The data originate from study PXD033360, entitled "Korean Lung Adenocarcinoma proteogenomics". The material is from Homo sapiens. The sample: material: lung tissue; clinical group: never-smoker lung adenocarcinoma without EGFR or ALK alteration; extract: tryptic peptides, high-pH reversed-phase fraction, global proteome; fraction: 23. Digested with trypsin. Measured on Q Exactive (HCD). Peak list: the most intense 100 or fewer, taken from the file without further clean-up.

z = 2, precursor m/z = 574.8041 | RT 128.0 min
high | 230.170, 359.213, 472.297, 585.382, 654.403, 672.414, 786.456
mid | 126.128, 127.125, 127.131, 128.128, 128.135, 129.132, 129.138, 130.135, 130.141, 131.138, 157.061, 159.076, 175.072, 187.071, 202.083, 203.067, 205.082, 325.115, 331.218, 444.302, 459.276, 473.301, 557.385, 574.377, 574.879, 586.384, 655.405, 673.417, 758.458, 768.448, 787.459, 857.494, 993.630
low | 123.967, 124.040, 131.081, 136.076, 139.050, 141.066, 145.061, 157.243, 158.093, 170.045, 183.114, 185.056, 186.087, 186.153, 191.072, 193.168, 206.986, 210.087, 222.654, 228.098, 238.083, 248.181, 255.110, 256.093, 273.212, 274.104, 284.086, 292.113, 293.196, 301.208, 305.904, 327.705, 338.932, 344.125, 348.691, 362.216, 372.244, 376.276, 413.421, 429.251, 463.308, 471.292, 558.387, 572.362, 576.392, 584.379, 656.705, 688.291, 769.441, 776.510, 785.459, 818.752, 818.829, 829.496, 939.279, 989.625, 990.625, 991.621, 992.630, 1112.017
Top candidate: (+229.16)-ELISNASDA (confidence 99%)
PTMs: a TMT 6/10/11-plex tag on the N-terminus; Monoisotopic mass: 1147.5924 Da; Error: +1.1 ppm; Bond coverage: 7 of 8; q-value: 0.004
Peak identities:
reporter 126.128
reporter 127.125
reporter 127.131
reporter 128.128
reporter 128.135
reporter 129.132
reporter 129.138
reporter 130.135
reporter 130.141
int. AS-CO 131.081
reporter 131.138
int. AS-H2O 141.066
int. NA-CO 158.093
int. AS 159.076
int. SD-CO 175.072
int. SD-H2O 185.056
int. NA 186.087
y2-H2O 187.071
int. SN 202.083
int. SD 203.067
y2 205.082
whole tag 230.170
y3-H2O 274.104
y3 292.113
a1 331.218
b1 359.213
a2 444.302
b2 472.297
b2 M+1 473.301
a3 557.385
a3 M+1 558.387
b3 585.382
b3 M+1 586.384
b4-H2O 654.403
b4-H2O M+1 655.405
b4 672.414
b4 M+1 673.417
a5 758.458
b5-H2O 768.448
b5 786.456
b5 M+1 787.459
a6 829.496
b6 857.494